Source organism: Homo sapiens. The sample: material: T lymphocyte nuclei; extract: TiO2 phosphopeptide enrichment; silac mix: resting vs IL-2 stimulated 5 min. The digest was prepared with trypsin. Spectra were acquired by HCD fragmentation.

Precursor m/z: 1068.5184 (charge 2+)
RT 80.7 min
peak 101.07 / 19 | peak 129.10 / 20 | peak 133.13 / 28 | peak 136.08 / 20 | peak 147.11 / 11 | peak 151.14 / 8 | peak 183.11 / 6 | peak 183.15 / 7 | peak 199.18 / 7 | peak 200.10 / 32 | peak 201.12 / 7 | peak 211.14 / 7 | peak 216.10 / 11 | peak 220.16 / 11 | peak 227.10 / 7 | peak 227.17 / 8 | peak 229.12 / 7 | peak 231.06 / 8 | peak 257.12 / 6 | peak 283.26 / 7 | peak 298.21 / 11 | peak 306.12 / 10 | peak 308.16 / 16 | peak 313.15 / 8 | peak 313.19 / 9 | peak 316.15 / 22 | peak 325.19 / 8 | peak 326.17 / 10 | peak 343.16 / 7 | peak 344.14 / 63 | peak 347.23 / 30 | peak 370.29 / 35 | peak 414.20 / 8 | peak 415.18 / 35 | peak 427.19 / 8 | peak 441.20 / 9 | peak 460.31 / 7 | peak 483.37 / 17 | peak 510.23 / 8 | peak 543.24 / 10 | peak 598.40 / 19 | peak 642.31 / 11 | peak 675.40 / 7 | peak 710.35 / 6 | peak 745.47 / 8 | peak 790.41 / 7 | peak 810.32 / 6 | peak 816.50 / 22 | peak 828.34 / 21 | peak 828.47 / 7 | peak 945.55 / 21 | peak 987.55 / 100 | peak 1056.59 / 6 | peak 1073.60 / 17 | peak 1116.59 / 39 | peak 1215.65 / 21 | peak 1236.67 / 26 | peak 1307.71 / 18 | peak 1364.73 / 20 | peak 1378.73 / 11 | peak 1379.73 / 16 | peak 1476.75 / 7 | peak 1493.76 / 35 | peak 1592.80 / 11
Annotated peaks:
| m/z | ion |
|---|---|
| 147.11 | y1 +K |
| 347.23 | y3 +SL |
| 460.31 | y4 +I |
| 675.40 | y6 +NT |
| 987.55 | y9 +PSQ |
| 1116.59 | y10 +E |
| 1215.65 | y11 +V |
| 1378.73 | y12 +Y |
| 1493.76 | y13 +D |
| 1592.80 | y14 +V |
| 231.06 | b2 +DD |
| 344.14 | b3 +I |
| 415.18 | b4 +A |
| 543.24 | b5 +Q |
| 642.31 | b6 +V |
| 129.10 | y1-H2O |
| 316.15 | a3 |
| 183.11 | int IS-H2O |
| 200.10 | int AQ |
| 201.12 | int IS |
| 216.10 | int SQ |
| 227.10 | int EP |
| 229.12 | int DI |
| 308.16 | int VEP-H2O |
| 313.15 | int PSQ |
| 313.19 | int IAQ |
| 326.17 | int VEP |
| 343.16 | int QVD |
| 414.20 | int AQVD |
| 427.19 | int PSQN |
| 101.07 | immonium Q |
| 136.08 | immonium Y |
| 1379.73 | y12 13C |
Best candidate: DDIAQVDYVEPSQNTISLK as its M+1 isotope
Reliability: 85%
Not ruled out: something else - 15%
Formula: C92H147N23O35
Share of listed intensity explained: 61%
From protein: Transcription elongation factor SPT5 (SUPT5H, O00267)
Taxon: Homo sapiens
Neutral mass: 2135.022 Da (M+1 peak)
Order not fixed by the main ion series: P11-Q13, N14-T15, S17-L18